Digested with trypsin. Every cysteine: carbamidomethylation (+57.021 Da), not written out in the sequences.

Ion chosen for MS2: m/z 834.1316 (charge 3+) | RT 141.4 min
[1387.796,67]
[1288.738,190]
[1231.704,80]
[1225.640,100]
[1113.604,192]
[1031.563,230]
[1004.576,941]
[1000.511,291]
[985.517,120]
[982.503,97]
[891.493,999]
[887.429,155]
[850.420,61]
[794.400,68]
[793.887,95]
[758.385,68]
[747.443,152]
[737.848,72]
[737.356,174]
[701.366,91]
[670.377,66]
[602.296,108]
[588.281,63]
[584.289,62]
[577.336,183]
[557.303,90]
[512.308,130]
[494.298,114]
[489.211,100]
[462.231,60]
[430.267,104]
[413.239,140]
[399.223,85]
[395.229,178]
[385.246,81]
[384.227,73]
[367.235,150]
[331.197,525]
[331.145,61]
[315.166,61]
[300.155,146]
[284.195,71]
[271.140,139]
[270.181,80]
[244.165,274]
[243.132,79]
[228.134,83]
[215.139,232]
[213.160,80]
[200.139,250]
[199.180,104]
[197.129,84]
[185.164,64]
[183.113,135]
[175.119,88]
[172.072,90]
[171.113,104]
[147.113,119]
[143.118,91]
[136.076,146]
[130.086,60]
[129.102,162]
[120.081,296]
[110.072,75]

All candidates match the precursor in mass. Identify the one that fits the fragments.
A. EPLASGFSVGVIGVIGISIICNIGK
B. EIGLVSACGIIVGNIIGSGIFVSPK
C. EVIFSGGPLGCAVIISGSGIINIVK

Candidate B: EIGLVSACGIIVGNIIGSGIFVSPK. Counting the matched b and y ions gives 1 for A, 19 for B and 2 for C.

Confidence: 99%
Labelled peaks:
* 120.081 = F immonium
* 129.102 = y1-H2O
* 130.086 = y1-NH3
* 143.118 = int IG-CO
* 147.113 = y1
* 171.113 = int IG
* 172.072 = int GN
* 185.164 = int LV-CO
* 200.139 = int NI-CO
* 213.160 = int LV
* 215.139 = a2
* 228.134 = int NI
* 243.132 = b2
* 244.165 = y2
* 270.181 = int GLV
* 271.140 = int VGN
* 284.195 = int IGL
* 300.155 = b3
* 315.166 = int IGSG
* 331.145 = int CGI
* 331.197 = y3
* 384.227 = int IVGN
* 385.246 = a4
* 395.229 = b4-H2O
* 413.239 = b4
* 430.267 = y4
* 494.298 = b5-H2O
* 512.308 = b5
* 577.336 = y5
* 670.377 = b7
* 747.443 = y7
* 887.429 = b9
* 891.493 = y9
* 982.503 = b10-H2O
* 1000.511 = b10
* 1004.576 = y10
* 1113.604 = b11
* 1231.704 = y12
* 1288.738 = y13
* 1387.796 = y14